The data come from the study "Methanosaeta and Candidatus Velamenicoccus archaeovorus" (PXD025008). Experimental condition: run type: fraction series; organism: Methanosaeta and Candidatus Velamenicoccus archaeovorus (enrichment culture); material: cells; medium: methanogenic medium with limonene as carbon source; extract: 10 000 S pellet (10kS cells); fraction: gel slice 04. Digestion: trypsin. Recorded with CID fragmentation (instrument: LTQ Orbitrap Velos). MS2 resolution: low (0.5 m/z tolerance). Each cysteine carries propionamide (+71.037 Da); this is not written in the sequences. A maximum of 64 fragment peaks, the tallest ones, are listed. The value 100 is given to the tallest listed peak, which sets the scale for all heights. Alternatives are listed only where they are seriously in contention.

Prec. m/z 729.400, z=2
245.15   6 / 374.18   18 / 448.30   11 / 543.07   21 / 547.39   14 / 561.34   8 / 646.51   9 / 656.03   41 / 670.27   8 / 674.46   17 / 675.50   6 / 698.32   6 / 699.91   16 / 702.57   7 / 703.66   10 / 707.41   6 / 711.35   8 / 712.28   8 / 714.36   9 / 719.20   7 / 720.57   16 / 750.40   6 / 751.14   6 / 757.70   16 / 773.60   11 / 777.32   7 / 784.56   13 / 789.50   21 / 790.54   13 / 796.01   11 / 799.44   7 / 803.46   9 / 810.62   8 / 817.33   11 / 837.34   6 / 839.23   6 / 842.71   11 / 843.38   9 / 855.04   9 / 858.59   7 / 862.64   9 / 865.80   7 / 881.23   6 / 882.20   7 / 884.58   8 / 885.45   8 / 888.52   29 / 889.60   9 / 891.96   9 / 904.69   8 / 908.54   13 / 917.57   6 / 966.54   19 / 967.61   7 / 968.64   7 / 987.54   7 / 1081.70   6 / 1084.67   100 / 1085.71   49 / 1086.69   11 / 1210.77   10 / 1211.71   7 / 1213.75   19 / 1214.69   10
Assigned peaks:
ion	m/z
y10	1084.67
y10 M+1	1085.71
y12++	656.03
y8	888.52
y7	789.50
y10++	543.07
y11	1213.75
b3	374.18
y6	674.46
p-H2O++	720.57
y7 M+1	790.54
b7	784.56
y11 M+1	1214.69
b11	1210.77
y8 M+1	889.60
y5	561.34
y9	987.54
b11 M+1	1211.71
b10	1081.70
y6 M+1	675.50
b2	245.15
Interpretation: FPEPVVDLAIETK (near certain, 99%)
Formula: C68H108N14O21 | Calculated monoisotopic mass: 1456.7813 Da | Explained intensity: 53% | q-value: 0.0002 | Precursor neutral mass: 1456.785 Da | Order not shown by the fragments: A9-I10, T12-K13